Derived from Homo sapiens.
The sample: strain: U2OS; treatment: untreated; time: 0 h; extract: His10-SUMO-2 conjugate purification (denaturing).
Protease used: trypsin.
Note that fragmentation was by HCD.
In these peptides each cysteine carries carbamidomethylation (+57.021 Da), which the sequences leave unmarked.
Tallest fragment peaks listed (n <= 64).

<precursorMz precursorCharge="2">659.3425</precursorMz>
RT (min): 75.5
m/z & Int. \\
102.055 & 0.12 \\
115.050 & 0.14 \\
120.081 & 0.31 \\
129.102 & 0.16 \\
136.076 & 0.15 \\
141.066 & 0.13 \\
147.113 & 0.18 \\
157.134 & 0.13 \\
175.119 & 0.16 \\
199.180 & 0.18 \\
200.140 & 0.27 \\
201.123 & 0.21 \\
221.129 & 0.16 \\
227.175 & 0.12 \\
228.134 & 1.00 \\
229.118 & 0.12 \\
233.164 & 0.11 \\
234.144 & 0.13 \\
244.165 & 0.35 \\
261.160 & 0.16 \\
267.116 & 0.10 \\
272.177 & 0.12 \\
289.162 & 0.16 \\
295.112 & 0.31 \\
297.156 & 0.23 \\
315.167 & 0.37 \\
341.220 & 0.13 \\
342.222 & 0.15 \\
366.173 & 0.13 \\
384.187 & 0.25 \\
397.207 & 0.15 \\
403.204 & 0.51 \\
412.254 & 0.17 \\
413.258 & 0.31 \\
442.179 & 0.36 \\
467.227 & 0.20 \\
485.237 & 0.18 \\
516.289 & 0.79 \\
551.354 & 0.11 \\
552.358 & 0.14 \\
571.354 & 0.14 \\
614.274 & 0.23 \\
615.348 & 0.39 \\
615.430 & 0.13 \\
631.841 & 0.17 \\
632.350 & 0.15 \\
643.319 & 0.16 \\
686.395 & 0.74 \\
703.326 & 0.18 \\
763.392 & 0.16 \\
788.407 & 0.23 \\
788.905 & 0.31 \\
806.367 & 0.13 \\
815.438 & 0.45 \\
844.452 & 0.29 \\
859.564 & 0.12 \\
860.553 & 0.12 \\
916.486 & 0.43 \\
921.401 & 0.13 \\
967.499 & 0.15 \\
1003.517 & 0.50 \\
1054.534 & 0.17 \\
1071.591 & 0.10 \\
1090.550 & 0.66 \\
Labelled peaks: 102.06 is immonium E, 115.05 is b_1, 175.12 is y_1, 200.14 is a_2, 201.12 is int. IS, 228.13 is b_2, 289.16 is y_2, 297.16 is b_3-H2O, 315.17 is b_3, 384.19 is b_4-H2O, 403.20 is y_3, 485.24 is b_5-H2O, 516.29 is y_4, 614.27 is b_6-H2O, 686.40 is y_6, 703.33 is b_7, 815.44 is y_7, 916.49 is y_8, 1003.52 is y_9, 1090.55 is y_10
Putative peptide: [Carbamyl]-AISSTEAVLNNR
Certainty: 0.99
Alternatives: n/a
PTMs: carbamylation on the N-terminus
Intensity explained: 49%
Bonds covered: 11 of 11
Neutral mass: 1316.670 Da
Stretches of unproven order: none